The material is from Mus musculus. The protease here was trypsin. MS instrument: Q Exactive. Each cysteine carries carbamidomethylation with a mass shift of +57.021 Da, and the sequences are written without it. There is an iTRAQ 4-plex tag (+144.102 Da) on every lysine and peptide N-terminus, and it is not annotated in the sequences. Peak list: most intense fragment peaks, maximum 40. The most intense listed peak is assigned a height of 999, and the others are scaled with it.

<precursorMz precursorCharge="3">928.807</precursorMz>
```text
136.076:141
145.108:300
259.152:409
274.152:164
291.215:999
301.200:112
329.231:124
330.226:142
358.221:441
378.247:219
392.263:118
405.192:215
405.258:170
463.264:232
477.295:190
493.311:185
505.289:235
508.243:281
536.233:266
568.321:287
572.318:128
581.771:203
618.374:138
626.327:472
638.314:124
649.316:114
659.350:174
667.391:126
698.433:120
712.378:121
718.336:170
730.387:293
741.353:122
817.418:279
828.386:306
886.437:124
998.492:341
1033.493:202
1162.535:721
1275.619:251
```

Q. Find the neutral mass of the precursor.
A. 2783.399 Da, which is the difference m/z − 1.00728 multiplied by 3.

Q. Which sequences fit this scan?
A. LAENSASSEELLVAEVGISDYGDK
Conf.: 99%

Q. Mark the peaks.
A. {"136.076": "imm Y", "145.108": "whole tag", "291.215": "y1", "329.231": "b2", "463.264": "y3", "572.318": "b4", "626.327": "y4", "659.350": "b5", "712.378": "b6-H2O", "730.387": "b6", "741.353": "y5", "817.418": "b7", "828.386": "y6", "886.437": "b8-H2O", "998.492": "y8", "1033.493": "b9", "1162.535": "b10", "1275.619": "b11"}

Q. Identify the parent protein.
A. Endoplasmic reticulum resident protein 29 (Erp29, P57759), residues 78 to 101.

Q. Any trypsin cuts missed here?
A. No, none.

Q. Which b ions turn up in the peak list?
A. b2, b4, b5, b6, b7, b9, b10 and b11.

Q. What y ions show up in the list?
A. y1, y3, y4, y5, y6 and y8.